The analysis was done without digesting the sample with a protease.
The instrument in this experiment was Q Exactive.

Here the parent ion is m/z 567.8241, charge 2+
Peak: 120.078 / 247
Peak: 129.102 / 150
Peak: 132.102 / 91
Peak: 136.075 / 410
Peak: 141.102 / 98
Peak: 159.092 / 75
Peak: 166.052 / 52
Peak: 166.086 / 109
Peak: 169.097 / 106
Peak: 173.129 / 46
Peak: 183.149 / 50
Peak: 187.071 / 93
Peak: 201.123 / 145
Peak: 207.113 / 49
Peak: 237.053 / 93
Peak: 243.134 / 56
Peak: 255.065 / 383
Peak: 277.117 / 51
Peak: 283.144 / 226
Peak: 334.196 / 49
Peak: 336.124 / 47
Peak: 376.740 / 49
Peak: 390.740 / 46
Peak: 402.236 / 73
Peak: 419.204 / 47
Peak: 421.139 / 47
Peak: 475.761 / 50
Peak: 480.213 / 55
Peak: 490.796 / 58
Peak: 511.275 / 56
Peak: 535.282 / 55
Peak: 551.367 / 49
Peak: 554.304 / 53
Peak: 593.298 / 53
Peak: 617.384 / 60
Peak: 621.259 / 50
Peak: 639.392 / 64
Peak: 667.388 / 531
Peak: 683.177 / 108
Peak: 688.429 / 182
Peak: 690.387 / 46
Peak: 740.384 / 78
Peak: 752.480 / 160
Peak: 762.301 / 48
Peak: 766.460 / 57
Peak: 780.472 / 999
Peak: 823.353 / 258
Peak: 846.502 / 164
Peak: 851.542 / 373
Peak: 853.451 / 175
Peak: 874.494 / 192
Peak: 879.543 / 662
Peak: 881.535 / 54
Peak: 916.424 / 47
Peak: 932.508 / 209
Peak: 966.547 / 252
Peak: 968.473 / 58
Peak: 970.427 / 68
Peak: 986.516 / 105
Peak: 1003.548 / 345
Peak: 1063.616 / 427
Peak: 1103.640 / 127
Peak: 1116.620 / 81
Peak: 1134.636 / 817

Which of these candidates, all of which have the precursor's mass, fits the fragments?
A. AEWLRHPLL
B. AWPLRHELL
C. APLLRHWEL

The answer is C, APLLRHWEL. Count of matched b and y ions: 3 for A, 7 for B and 10 for C.

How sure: 0.99
Annotated peaks: y1+ = 132.10, a2+ = 141.10, immonium W = 159.09, b2+ = 169.10, y2-H2O+ = 243.13, b5+ = 551.37, internal PLLRH = 617.38, b6+ = 688.43, y5+ = 740.38, y6+ = 853.45, b7+ = 874.49, y7+ = 966.55, b8-NH3+ = 986.52, b8+ = 1003.55, y8+ = 1063.62, p+ = 1134.64